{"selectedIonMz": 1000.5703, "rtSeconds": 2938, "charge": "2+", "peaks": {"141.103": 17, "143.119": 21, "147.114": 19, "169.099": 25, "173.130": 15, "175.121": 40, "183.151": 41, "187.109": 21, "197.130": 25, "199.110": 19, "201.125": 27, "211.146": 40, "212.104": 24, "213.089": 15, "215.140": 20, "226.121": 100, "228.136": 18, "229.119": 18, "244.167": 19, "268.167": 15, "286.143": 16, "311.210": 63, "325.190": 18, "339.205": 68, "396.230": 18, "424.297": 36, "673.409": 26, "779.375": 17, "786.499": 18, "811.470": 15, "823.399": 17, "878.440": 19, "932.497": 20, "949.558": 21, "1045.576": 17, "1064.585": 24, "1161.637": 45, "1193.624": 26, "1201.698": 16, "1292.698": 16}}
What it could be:
  LPAGLPTSLLTLYLD(+57.02)NNK | unlikely, 20%
  (+57.02)-LPAGLPTSLLTLYLDNNK | unlikely, 5%
Fragment ions, assuming the first:
147.114,y(1)
183.151,a(2)
211.146,b(2)
311.210,a(4)
339.205,b(4)
823.399,y(6)

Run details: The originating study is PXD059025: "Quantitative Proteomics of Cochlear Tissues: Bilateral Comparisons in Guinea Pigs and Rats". Species listed for the study: Rattus norvegicus and Cavia porcellus. Whole cochlea protein extraction, SDS-PAGE separation (about 90 µg protein), in-gel trypsin digestion of gel slices; nanoLC (UltiMate 3000) on Q Exactive Orbitrap, data-dependent top-10 MS/MS, label-free. Sample details: run type: fraction series; material: cochlea (whole tissue); health: healthy; extract: SDS-PAGE in-gel trypsin digest; fraction: gel slice 4. The protease here was trypsin. Instrument = Q Exactive; fragmentation = HCD.